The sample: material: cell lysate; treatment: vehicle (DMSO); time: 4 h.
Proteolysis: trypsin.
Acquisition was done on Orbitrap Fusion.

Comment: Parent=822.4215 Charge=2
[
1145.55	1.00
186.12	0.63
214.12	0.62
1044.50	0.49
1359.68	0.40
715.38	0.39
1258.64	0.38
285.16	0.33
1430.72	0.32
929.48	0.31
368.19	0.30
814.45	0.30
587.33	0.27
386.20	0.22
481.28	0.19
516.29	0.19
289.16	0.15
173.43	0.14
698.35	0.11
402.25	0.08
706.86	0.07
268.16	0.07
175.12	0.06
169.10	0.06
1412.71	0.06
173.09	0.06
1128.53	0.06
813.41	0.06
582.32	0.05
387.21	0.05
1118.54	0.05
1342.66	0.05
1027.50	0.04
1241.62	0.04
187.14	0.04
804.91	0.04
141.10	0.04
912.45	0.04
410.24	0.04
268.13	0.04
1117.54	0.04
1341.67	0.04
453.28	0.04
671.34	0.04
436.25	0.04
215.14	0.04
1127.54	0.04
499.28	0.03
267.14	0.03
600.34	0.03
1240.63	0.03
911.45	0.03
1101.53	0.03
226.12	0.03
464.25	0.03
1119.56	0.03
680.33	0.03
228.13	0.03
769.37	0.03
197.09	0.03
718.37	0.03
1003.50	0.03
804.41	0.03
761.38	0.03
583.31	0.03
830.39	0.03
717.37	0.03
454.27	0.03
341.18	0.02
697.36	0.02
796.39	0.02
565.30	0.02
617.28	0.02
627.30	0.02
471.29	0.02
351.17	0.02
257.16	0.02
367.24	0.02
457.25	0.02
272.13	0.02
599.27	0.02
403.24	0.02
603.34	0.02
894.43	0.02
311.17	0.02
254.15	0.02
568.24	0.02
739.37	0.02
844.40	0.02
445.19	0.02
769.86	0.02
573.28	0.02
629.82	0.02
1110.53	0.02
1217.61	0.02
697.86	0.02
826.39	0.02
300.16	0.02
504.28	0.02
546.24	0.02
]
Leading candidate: NVATLTDDVQANINR, almost certain
Modifications: none | Cleavages seen: 13 of 14 | Source protein: L-2-amino-thiazoline-4-carboxylic acid hydrolase (ABID13_003709, A0A3E2V8X3) | Residues: 6-20 | Protein's organism: Enterocloster citroniae | Observed mass: 1642.828 Da
Peak assignments:
- AT internal, 173.09
- y(1), 175.12
- a(2), 186.12
- TL-28 internal, 187.14
- b(2)-17, 197.09
- b(2), 214.12
- TL internal, 215.14
- VQ internal, 228.13
- a(3), 257.16
- b(3)-18, 267.14
- b(3)-17, 268.13
- y(2)-17, 272.13
- b(3), 285.16
- y(2), 289.16
- b(4)-18, 368.19
- b(4), 386.20
- y(3), 402.25
- LTDD internal, 445.19
- a(5), 471.29
- b(5)-18, 481.28
- b(5), 499.28
- y(4), 516.29
- y(10)^2, 573.28
- b(6)-18, 582.32
- b(6)-17, 583.31
- y(5), 587.33
- b(6), 600.34
- y(11)^2, 629.82
- y(12)-18^2, 671.34
- y(13)-18^2, 706.86
- y(6), 715.38
- precursor-18^2, 813.41
- y(7), 814.45
- b(8), 830.39
- b(9)-18, 911.45
- y(8)-17, 912.45
- y(8), 929.48
- y(9), 1044.50
- b(11)-18, 1110.53
- y(10)-18, 1127.54
- b(11), 1128.53
- y(10), 1145.55
- y(11)-18, 1240.63
- y(11)-17, 1241.62
- y(11), 1258.64
- y(12)-18, 1341.67
- y(12)-17, 1342.66
- y(12), 1359.68
- y(13)-18, 1412.71
- y(13), 1430.72